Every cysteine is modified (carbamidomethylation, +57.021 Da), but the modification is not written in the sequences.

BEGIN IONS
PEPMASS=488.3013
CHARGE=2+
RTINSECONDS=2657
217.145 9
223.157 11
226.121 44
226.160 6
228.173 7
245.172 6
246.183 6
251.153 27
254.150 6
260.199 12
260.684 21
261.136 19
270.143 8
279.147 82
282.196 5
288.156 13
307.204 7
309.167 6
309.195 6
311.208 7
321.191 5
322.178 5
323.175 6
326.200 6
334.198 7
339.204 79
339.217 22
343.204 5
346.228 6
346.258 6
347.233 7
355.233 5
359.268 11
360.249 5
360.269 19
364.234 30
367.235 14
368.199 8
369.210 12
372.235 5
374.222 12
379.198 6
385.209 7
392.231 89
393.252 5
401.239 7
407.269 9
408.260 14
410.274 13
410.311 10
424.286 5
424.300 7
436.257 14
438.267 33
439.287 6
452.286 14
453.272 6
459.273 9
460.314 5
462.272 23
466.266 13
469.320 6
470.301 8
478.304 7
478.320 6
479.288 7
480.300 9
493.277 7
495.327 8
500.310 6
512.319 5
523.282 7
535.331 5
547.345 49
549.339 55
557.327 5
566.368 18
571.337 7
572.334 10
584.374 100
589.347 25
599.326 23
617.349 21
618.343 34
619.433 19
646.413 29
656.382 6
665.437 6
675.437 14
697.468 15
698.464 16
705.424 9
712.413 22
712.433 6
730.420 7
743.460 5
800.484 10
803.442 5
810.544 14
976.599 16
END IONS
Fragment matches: y2 +VK (246.183); y3 +I (359.268); y5 +PQ (584.374); y6 +I (697.468); y7 +I (810.544); b2 +[Formyl]-HI (279.147); b3 +I (392.231); b5 +PQ (617.349); b6 +I (730.420); y2-H2O (228.173); y4-H2O (469.320); y4-NH3 (470.301); b2-H2O (261.136); b3-H2O (374.222); b5-H2O (599.326); b6-H2O (712.413); a2 (251.153); a3 (364.234); a5 (589.347); parent-H2O^2+ (479.288); IPQ internal (339.204)
Top candidate: [Formyl]-HIIPQIVK (fairly high, 85%)
Modifications: formylation on the N-terminus
Formula: C46H78N12O11
Calculated mass: 974.5913 Da
Precursor mass error: -3.3 ppm
Share of listed intensity explained: 41%
Bond coverage: 5 of 7
Observed mass: 974.588 Da

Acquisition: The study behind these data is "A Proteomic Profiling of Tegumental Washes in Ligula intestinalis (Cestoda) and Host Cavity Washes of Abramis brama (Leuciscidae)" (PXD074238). The study characterises the host–parasite interface between Ligula intestinalis plerocercoids and their fish host, the common bream. Proteomes of tegumental washes from the parasite surface and of body cavity washes from infected and uninfected bream were compared, with each sample run in duplicate. The sample was digested using trypsin. Tandem mass spectra were obtained on timsTOF Pro.